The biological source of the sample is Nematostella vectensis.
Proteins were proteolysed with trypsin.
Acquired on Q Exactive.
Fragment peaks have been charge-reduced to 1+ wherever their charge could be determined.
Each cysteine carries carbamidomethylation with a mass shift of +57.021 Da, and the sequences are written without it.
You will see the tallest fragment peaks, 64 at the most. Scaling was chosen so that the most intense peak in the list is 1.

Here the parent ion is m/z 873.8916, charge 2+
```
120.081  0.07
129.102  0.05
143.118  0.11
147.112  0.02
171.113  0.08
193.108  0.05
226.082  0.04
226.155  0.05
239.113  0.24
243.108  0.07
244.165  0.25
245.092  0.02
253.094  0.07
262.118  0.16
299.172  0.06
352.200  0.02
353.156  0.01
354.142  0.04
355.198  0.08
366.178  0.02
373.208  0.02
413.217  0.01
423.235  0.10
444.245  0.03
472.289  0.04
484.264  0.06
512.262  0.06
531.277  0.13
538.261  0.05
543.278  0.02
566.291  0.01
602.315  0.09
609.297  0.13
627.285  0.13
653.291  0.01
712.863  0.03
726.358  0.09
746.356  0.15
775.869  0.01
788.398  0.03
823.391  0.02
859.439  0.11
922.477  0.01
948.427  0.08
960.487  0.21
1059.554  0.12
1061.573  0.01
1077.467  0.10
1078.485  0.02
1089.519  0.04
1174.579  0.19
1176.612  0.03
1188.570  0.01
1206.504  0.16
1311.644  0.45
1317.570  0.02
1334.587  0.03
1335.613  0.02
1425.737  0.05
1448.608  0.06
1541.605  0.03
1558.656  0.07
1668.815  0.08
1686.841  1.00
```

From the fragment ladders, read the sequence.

The precursor ion at m/z 873.8916 carries charge 2+, so its neutral mass is 1745.769 Da.

y series, read from the C-terminus, beginning at water plus a proton (19.018):
y1 147.112: +128.094 = K
y2 244.165: +97.053 = P
y3 373.208: +129.043 = E
y4 444.245: +71.037 = A
y5 531.277: +87.032 = S
y6 602.315: +71.038 = A
y7 788.398: +186.083 = W
y8 948.427: +160.029 = C(+57.02)
y9 1077.467: +129.040 = E
y10 1206.504: +129.037 = E
y12 1448.608: +242.104 = tentatively N + Q, order unknown
Delta (MH+ - last y): 298.17 = unidentified residues

From a start of one proton (1.007), the b ions read from the N-terminal end:
b2 171.113: +170.106 = tentatively A + V, or G + L/I, order unknown
b3 299.172: +128.059 = Q
b4 413.217: +114.045 = N

Across the two ladders, b 413.217 to the complement of y 1206.504: 128.06 = Q

Putting the steps together: <170.106>QNQEECWASAEPK. This is not a full sequence.

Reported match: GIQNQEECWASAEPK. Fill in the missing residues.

Gap 170.106 -> GI (170.106)
The peptide's calculated mass is 1745.768 Da.

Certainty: near certain
Peak assignments: 129.102 (y1-H2O), 143.118 (a2), 147.112 (y1), 171.113 (b2), 226.155 (y2-H2O), 244.165 (y2), 299.172 (b3), 355.198 (y3-H2O), 373.208 (y3), 413.217 (b4), 444.245 (y4), 531.277 (y5), 602.315 (y6), 653.291 (b6-NH3), 788.398 (y7), 948.427 (y8), 1077.467 (y9), 1206.504 (y10), 1448.608 (y12), 1558.656 (y13-H2O)